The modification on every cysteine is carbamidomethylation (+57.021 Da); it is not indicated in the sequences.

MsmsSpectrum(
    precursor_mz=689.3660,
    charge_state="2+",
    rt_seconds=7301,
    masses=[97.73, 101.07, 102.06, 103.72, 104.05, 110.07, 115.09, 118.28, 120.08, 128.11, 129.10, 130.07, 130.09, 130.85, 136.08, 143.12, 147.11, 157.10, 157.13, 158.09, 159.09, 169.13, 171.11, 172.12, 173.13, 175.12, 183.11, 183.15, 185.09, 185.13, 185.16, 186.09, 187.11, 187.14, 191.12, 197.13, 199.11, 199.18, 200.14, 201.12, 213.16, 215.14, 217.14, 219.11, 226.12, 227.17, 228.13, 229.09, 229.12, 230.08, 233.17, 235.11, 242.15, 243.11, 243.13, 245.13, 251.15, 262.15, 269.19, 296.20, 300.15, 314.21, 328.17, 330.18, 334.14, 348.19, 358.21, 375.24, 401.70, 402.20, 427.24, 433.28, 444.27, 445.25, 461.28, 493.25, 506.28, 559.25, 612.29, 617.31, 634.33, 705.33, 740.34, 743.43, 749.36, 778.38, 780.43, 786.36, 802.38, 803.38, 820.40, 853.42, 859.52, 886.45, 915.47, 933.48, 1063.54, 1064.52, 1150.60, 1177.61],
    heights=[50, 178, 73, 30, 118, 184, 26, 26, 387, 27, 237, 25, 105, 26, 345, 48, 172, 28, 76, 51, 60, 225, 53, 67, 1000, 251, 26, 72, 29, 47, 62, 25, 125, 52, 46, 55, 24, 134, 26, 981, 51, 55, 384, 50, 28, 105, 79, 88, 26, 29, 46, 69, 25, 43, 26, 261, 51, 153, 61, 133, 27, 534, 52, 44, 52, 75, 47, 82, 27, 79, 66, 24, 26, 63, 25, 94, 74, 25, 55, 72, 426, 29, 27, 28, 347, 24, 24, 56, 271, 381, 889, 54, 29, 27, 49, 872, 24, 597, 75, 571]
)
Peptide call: TVLMLADQMISR, very strong
Mods: none
Elemental formula: C58H104N16O18S2
Calculated monoisotopic mass: 1376.7156 Da
Matched intensity: 64%
Bond coverage: 10 of 11
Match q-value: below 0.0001
Source protein: Casein kinase I isoform alpha (Csnk1a1, Q8BK63)
Species: Mus musculus
Measured neutral mass: 1376.717 Da
Stretches of unproven order: T1-V2
Peak assignments:
imm(Q): 101.07
imm(M): 104.05
int. LA-28: 157.13
y1-17: 158.09
a2: 173.13
y1: 175.12
b2-18: 183.11
int. LA: 185.13
int. VL-28: 185.16
b2: 201.12
int. VL: 213.16
int. LM-28: 217.14
int. LM: 245.13
y2: 262.15
b3-18: 296.20
int. LAD: 300.15
b3: 314.21
int. LML: 358.21
y3: 375.24
y7-18^2+: 401.70
b4-18: 427.24
b4: 445.25
y4: 506.28
y5: 634.33
y6: 749.36
y7-18: 802.38
y7: 820.40
y8-18: 915.47
y8: 933.48
y9: 1064.52
y10: 1177.61

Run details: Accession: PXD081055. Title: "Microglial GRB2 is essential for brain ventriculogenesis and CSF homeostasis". The sample was taken from Mus musculus. The sample: material: whole brain; genotype: wild type (Grb2 fl/fl control). Protein cleavage by trypsin. Instrument used: Q Exactive Plus. Fragmentation used: HCD.